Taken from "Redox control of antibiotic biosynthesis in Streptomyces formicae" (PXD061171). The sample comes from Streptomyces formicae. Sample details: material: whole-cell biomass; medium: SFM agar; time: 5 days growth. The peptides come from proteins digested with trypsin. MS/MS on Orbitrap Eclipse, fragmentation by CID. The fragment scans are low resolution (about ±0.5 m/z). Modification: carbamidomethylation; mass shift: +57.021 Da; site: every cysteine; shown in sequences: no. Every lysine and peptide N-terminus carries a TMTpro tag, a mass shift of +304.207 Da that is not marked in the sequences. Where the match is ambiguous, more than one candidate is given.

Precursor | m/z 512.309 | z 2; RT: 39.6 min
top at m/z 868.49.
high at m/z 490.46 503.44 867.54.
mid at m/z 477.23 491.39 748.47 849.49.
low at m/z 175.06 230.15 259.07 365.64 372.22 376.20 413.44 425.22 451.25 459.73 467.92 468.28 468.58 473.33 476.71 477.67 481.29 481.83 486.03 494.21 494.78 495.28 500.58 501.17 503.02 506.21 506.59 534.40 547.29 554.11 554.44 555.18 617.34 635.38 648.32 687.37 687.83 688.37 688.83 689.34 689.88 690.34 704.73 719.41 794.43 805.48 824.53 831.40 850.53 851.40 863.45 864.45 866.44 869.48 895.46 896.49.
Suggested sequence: ATGTLTR, high, 99%
Elemental formula: C37[13C]7H79N11[15N]2O14
Intensity explained: 31%
Bonds covered: 6 of 6
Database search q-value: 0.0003
From protein: Protein TolB (KY5_5698, A0A291QGS9)
Protein's organism: Streptomyces formicae
Measured neutral mass: 1022.603 Da
Residues the ladder does not order: none
Marked peaks: 490.46 [y4], 503.44 [precursor-H2O 2+], 849.49 [b6], 748.47 [b5], 477.23 [b2], 648.32 [y6], 635.38 [b4], 376.20 [b1], 506.21 [a3], 175.06 [y1], 259.07 [y2-NH3], 850.53 [b6 isotope], 534.40 [b3]